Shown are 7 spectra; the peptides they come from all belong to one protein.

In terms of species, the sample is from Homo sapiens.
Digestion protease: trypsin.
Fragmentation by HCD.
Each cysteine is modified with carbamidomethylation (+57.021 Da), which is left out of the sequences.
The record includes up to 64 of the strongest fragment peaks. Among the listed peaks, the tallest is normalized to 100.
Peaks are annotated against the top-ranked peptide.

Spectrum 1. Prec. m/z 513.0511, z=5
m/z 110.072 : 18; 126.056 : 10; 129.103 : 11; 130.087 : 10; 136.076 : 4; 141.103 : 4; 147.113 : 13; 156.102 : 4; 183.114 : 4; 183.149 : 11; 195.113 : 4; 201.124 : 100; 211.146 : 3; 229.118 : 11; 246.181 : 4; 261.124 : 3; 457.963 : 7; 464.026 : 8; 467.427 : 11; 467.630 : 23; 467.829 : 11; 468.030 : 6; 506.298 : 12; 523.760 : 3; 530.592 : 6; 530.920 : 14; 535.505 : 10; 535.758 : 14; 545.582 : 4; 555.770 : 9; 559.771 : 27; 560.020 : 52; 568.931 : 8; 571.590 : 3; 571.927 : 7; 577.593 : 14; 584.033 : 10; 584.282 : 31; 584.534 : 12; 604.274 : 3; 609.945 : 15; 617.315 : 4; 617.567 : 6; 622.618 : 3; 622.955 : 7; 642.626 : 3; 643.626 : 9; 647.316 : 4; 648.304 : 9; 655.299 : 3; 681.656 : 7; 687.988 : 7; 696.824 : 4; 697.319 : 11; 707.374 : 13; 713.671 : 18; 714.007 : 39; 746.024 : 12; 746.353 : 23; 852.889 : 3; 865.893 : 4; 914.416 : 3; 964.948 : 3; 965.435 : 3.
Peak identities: 110.072 is H immonium, 129.103 is y1-H2O, 130.087 is y1-NH3, 136.076 is Y immonium, 147.113 is y1, 201.124 is a2, 229.118 is b2, 246.181 is y2, 467.427 is y21^5, 467.630 is y21^5 13C, 467.829 is y21^5 13C2, 468.030 is y21^5 13C3, 506.298 is y4, 523.760 is y9++, 530.592 is y14+++, 568.931 is y15+++, 643.626 is y17+++, 647.316 is PPISHD internal, 707.374 is y6, 713.671 is y19+++, 714.007 is y19+++ 13C, 746.024 is y20+++, 746.353 is y20+++ 13C, 852.889 is y15++, 964.948 is y17++
Ranking: {"DLPPPISHDGSRQDMAHSNPYVK": "99%"}

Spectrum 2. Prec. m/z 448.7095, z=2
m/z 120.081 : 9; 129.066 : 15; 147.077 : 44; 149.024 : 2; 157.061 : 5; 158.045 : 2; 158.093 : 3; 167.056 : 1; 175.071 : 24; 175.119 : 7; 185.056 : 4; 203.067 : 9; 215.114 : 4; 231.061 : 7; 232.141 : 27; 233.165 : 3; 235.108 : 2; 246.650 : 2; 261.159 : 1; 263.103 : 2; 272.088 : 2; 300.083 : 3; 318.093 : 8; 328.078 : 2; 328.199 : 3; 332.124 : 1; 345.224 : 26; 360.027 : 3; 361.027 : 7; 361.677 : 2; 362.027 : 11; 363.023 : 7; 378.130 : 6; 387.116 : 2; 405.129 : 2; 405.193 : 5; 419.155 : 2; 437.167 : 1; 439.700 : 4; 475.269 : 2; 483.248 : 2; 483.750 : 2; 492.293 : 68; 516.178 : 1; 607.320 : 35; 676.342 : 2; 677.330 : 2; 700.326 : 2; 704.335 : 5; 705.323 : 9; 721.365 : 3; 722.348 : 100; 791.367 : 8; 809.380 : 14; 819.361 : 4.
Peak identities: 120.081 is F immonium, 147.077 is a2, 157.061 is b2-H2O, 158.093 is y1-NH3, 175.071 is b2, 175.119 is y1, 185.056 is SN[Deamidated]-H2O internal, 203.067 is SN[Deamidated] internal, 215.114 is y2-NH3, 231.061 is N[Deamidated]D internal, 232.141 is y2, 233.165 is FI-CO internal, 235.108 is DF-CO internal, 246.650 is y4++, 261.159 is FI internal, 263.103 is DF internal, 272.088 is b3-H2O, 300.083 is SN[Deamidated]D-H2O internal, 318.093 is SN[Deamidated]D internal, 328.199 is y3-NH3, 345.224 is y3, 361.677 is y6++, 378.130 is N[Deamidated]DF internal, 387.116 is b4-H2O, 405.129 is b4, 405.193 is y7++, 439.700 is precursor-H2O++, 475.269 is y4-NH3, 492.293 is y4, 607.320 is y5, 704.335 is y6-H2O, 705.323 is y6-NH3, 722.348 is y6, 791.367 is y7-H2O, 809.380 is y7
Ranking: {"SSN[Deamidated]DFIGR": "99%"}

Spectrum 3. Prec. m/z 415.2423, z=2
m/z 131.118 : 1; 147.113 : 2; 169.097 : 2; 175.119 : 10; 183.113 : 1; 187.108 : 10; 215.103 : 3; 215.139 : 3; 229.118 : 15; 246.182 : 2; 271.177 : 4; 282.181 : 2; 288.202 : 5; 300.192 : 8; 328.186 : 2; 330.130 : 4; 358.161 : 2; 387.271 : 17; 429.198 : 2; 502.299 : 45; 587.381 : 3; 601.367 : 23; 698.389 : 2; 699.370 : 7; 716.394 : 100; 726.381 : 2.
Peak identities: 175.119 is y1, 187.108 is N[Deamidated]V-CO internal, 215.103 is N[Deamidated]V internal, 229.118 is b2, 271.177 is y2-NH3, 288.202 is y2, 300.192 is a3, 328.186 is b3, 330.130 is N[Deamidated]VD internal, 387.271 is y3, 429.198 is N[Deamidated]VDV internal, 502.299 is y4, 601.367 is y5, 698.389 is y6-H2O, 699.370 is y6-NH3, 716.394 is y6
Ranking: {"LN[Deamidated]VDVIR": "99%"}

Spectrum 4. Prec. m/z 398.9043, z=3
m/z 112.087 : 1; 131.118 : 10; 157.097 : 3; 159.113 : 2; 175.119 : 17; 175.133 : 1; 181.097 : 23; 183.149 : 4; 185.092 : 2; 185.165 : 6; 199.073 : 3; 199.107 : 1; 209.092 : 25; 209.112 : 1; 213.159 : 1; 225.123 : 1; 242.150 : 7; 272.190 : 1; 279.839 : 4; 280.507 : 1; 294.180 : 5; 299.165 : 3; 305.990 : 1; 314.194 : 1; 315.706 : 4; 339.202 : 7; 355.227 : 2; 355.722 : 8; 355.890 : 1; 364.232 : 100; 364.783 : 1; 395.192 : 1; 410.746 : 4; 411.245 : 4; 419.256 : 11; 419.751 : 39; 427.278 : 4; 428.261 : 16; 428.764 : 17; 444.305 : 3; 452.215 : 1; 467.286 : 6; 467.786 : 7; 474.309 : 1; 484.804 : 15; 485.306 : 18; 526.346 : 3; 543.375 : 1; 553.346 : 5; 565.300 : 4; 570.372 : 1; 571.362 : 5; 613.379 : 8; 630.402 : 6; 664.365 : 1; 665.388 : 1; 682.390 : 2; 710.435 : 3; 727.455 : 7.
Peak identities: 112.087 is R-NH3 immonium, 157.097 is PS-CO internal, 175.119 is y1, 185.092 is PS internal, 185.165 is VL-CO internal, 199.107 is a2, 209.092 is b2-H2O, 213.159 is VL internal, 242.150 is IQ internal, 272.190 is y4++, 314.194 is y2-NH3, 315.706 is y5++, 339.202 is PIQ internal, 355.227 is y6-H2O++, 355.722 is y6-NH3++, 355.890 is y9+++, 364.232 is y6++, 419.256 is y7-H2O++, 419.751 is y7-NH3++, 427.278 is y3-NH3, 428.261 is y7++, 428.764 is y7++ 13C, 444.305 is y3, 484.804 is y8++, 485.306 is y8++ 13C, 526.346 is y4-NH3, 543.375 is y4, 553.346 is PSVLR internal, 565.300 is b5, 613.379 is y5-NH3, 630.402 is y5, 710.435 is y6-NH3, 727.455 is y6
Ranking: {"EPIQPSVLRR": "99%"}

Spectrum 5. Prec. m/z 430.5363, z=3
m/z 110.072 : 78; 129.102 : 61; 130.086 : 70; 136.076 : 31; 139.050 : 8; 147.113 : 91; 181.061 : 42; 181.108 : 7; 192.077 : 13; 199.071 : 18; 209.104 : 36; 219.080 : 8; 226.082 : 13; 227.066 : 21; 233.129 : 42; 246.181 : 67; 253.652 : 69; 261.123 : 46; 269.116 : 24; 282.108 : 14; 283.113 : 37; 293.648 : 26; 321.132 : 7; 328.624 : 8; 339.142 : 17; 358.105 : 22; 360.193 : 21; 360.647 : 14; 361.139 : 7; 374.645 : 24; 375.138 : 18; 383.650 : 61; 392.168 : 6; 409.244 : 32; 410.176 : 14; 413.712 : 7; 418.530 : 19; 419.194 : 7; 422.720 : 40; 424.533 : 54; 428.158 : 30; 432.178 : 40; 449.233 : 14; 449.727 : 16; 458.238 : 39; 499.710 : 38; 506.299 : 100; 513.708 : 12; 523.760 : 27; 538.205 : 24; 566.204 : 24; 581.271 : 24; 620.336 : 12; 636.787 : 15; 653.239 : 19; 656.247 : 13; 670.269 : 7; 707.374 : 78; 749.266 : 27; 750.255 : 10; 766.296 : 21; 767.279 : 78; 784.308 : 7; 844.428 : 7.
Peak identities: 110.072 is H immonium, 129.102 is y1-H2O, 130.086 is y1-NH3, 136.076 is Y immonium, 147.113 is y1, 181.108 is AH-CO internal, 209.104 is AH internal, 226.082 is b2-H2O, 227.066 is b2-NH3, 233.129 is PY-CO internal, 246.181 is y2, 253.652 is y4++, 261.123 is PY internal, 283.113 is b5-H2O++, 321.132 is HSN-H2O internal, 339.142 is HSN internal, 358.105 is b3-NH3, 360.193 is PYV internal, 375.138 is b3, 383.650 is b7-H2O++, 409.244 is y3, 410.176 is AHSN internal, 413.712 is y7-H2O++, 422.720 is y7++, 424.533 is precursor-H2O+++, 428.158 is b4-H2O, 432.178 is b8-H2O++, 449.233 is y8-H2O++, 449.727 is y8-NH3++, 458.238 is y8++, 506.299 is y4, 513.708 is b9-H2O++, 523.760 is y9++, 566.204 is b5-NH3, 581.271 is y10++, 620.336 is y5, 653.239 is b6-NH3, 670.269 is b6, 707.374 is y6, 766.296 is b7-H2O, 767.279 is b7-NH3, 784.308 is b7, 844.428 is y7
Ranking: {"QDMAHSNPYVK": "99%"}

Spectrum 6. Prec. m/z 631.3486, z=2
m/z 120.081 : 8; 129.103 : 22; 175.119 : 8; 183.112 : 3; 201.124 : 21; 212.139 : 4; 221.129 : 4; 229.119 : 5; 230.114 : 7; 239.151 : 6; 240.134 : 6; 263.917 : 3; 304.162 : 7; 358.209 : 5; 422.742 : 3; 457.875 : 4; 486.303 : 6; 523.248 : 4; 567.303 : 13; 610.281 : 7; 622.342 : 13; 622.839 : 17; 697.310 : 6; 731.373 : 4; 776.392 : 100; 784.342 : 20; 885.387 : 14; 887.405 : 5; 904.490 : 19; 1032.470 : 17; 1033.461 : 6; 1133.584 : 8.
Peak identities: 120.081 is F immonium, 175.119 is y1, 212.139 is b2-H2O, 230.114 is TQ internal, 304.162 is y2, 358.209 is b3, 486.303 is b4, 567.303 is y9++, 622.342 is precursor-H2O++, 622.839 is precursor-NH3++, 776.392 is y6, 904.490 is y7, 1133.584 is y9
Ranking: {"KTQKPVFEER": "99%"}

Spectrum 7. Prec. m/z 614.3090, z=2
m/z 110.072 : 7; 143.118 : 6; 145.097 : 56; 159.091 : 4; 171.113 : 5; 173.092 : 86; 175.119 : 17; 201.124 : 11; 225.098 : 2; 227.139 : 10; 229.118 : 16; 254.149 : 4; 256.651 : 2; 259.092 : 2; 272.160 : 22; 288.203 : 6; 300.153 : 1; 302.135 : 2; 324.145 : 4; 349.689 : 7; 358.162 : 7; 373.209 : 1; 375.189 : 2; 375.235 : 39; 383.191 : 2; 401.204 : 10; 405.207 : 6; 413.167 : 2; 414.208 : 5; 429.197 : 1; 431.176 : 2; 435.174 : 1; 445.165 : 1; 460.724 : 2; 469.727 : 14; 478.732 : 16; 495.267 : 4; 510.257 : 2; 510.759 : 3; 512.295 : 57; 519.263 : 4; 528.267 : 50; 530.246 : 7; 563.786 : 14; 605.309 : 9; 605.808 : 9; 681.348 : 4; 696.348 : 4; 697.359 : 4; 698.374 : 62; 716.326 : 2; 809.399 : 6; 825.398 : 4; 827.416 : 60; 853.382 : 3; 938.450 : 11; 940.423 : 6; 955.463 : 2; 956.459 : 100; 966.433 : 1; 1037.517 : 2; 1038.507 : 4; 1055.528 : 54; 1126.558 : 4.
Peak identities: 110.072 is H immonium, 143.118 is AV-CO internal, 145.097 is a2, 159.091 is W immonium, 171.113 is AV internal, 173.092 is b2, 175.119 is y1, 201.124 is SL internal, 225.098 is HS internal, 229.118 is VE internal, 254.149 is b3-H2O, 259.092 is EQ[Deamidated] internal, 272.160 is b3, 288.203 is y2, 300.153 is AVE internal, 324.145 is WH internal, 349.689 is y5++, 358.162 is VEQ[Deamidated] internal, 373.209 is a4, 375.235 is y3, 383.191 is b4-H2O, 401.204 is b4, 405.207 is y6-H2O++, 414.208 is y6++, 429.197 is AVEQ[Deamidated] internal, 469.727 is y7-H2O++, 478.732 is y7++, 495.267 is y4-NH3, 512.295 is y4, 519.263 is y8-H2O++, 528.267 is y8++, 530.246 is b5, 563.786 is y9++, 605.309 is precursor-H2O++, 605.808 is precursor-H2O++ 13C, 681.348 is y5-NH3, 698.374 is y5, 716.326 is b6, 809.399 is y6-H2O, 827.416 is y6, 853.382 is b7, 938.450 is y7-H2O, 940.423 is b8, 956.459 is y7, 1037.517 is y8-H2O, 1038.507 is y8-NH3, 1055.528 is y8, 1126.558 is y9
Ranking: {"TAVEQ[Deamidated]WHSLR": "99%"}

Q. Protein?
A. Synaptotagmin-17 (SYT17, Q9BSW7).

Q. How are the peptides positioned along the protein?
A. EPIQPSVLRR (137-146), DLPPPISHDGSRQDMAHSNPYVK (210-232), QDMAHSNPYVK (222-232), KTQKPVFEER (250-259), LNVDVIR (338-344), SSNDFIGR (417-424), TAVEQWHSLR (449-458).

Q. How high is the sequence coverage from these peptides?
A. The peptides include 68 of the 474 residues of the protein (14%).